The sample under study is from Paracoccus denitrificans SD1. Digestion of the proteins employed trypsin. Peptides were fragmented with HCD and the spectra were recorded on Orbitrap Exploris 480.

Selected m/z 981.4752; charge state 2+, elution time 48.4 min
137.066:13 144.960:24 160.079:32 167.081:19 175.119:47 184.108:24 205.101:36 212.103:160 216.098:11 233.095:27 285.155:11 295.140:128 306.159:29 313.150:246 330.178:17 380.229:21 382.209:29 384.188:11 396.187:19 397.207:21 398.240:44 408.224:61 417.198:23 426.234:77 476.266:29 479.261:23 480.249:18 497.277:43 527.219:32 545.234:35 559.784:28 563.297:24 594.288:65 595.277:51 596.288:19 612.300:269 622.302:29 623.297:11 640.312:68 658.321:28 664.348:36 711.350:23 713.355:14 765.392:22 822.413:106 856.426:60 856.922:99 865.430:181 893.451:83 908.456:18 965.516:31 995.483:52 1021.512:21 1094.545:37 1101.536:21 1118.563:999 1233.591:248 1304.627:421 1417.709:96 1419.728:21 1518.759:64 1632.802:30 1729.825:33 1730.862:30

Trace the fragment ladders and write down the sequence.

With a charge of 2+, the precursor at m/z 981.4752 amounts to 1960.936 Da as a neutral molecule.

y ladder (C-terminus first), start = water + proton (19.018):
y1 175.119: +156.101 = R
y2 306.159: +131.040 = M
y4 476.266: +170.107 = perhaps A + V, or G + L/I (order unknown)
y5 563.297: +87.031 = S
y6 664.348: +101.051 = T
y7 765.392: +101.044 = T
y8 822.413: +57.021 = G
y9 893.451: +71.038 = A
y10 1021.512: +128.061 = Q
y11 1118.563: +97.051 = P
y12 1233.591: +115.028 = D
y13 1304.627: +71.036 = A
y14 1417.709: +113.082 = L/I
y15 1518.759: +101.050 = T
y16 1632.802: +114.043 = N
Beyond the last y ion, up to the whole peptide (MH+): 329.14 = a stretch that the mass alone does not identify

b-ion ladder, read starting at the N-terminus, from a single proton (1.007):
b2 233.095: +232.088 = perhaps M + T (order unknown)
b? 545.234: +312.139 = a stretch that the mass alone does not identify
b? 658.321: +113.087 = L/I

Given the precursor mass, the b ion at 233.095 and the y ion at 1632.802 break bonds that are 97.05 apart: P

Sequence with mass gaps: <232.088>PNTLADPQAGTTS<170.107>MR. Read L as L or I.

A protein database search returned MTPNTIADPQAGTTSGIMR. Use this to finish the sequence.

MT accounts for the 232.088 gap (calc. 232.088).
GI accounts for the 170.107 gap (calc. 170.106).
The peptide's calculated mass is 1960.935 Da.

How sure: very strong
Peak assignments:
y1	175.119
int PN-CO	184.108
a2	205.101
int PN	212.103
int NT	216.098
b2	233.095
int TPN-H2O	295.140
y2	306.159
int TPN	313.150
int IADP	397.207
int PNTI	426.234
y4	476.266
b5	545.234
y11²⁺	559.784
y5	563.297
int PNTIAD	612.300
b6-H2O	640.312
b6	658.321
y6	664.348
b7-H2O	711.350
y7	765.392
y8	822.413
y17-H2O²⁺	856.426
y17-NH3²⁺	856.922
y17²⁺	865.430
y9	893.451
y10	1021.512
y11-NH3	1101.536
y11	1118.563
y12	1233.591
y13	1304.627
y14	1417.709
y15	1518.759
y16	1632.802